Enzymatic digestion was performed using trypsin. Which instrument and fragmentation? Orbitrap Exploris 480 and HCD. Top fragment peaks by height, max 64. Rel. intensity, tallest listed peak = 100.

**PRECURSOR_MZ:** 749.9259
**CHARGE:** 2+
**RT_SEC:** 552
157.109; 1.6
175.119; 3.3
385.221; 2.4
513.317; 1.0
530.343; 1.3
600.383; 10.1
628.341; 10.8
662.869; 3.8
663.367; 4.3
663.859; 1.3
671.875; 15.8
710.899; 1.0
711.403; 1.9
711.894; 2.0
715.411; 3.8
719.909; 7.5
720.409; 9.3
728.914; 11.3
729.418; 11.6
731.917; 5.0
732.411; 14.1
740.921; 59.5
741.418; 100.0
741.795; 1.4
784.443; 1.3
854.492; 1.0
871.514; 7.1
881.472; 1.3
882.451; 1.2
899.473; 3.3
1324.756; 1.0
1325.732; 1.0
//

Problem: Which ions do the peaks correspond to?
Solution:
mz,ion
175.119,y1
600.383,y5
715.411,y6
871.514,y7
671.875,y11 2+
385.221,b3
513.317,b4
628.341,b5
784.443,b6
899.473,b7
662.869,b11 2+
157.109,y1-H2O
854.492,y7-NH3
1325.732,y11-NH3
663.367,y11-NH3 2+
882.451,b7-NH3
740.921,p-H2O 2+
741.418,p-NH3 2+

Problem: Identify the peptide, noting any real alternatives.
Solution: RVEKDRDLQIAR
Confidence in the match: very high, 99%